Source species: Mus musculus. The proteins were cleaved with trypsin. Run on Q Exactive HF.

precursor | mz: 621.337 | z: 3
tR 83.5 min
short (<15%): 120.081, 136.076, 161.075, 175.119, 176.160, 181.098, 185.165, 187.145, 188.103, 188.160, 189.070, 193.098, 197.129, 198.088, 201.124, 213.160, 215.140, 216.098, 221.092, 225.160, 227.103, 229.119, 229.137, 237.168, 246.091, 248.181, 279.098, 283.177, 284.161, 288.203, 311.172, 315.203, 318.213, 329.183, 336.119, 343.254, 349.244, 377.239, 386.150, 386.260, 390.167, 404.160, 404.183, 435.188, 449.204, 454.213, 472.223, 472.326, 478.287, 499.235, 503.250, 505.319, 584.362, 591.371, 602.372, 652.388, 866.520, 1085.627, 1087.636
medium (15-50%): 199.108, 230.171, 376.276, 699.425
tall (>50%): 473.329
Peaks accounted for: 376.276 = y1 +K[TMT6plex], 473.329 = y2 +P, 237.168 = y2^2+, 602.372 = y3 +E, 699.425 = y4 +P, 189.070 = b2 +GM, 404.160 = b4 +NT, 584.362 = y3-H2O, 386.150 = b4-H2O, 499.235 = b5-H2O, 161.075 = a2, 185.165 = internal-LV-CO, 187.145 = internal-TL-CO, 188.103 = internal-NT-CO, 193.098 = internal-GY-CO, 197.129 = internal-VP, 198.088 = internal-NT-H2O, 199.108 = internal-PE-CO, 201.124 = internal-DL-CO, 213.160 = internal-LV, 215.140 = internal-TL, 216.098 = internal-NT, 221.092 = internal-GY, 227.103 = internal-PE, 229.119 = internal-DL, 246.091 = internal-MN, 279.098 = internal-YD, 311.172 = internal-NTL-H2O, 329.183 = internal-NTL, 336.119 = internal-GYD, 435.188 = internal-VGYD, 449.204 = internal-GYDL, 136.076 = imm(Y), 230.171 = intact tag
Peptide call: GMNTLVGYDLVPEPK[TMT6plex]
Estimated probability: 85%
Mods: a TMT 6/10/11-plex tag on K15; Chemical formula: C81[13C]4H137N18[15N]O25S; Intensity explained: 82%; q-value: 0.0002; Protein: Cytochrome c oxidase subunit 5A, mitochondrial (Cox5a, P12787); Organism: Mus musculus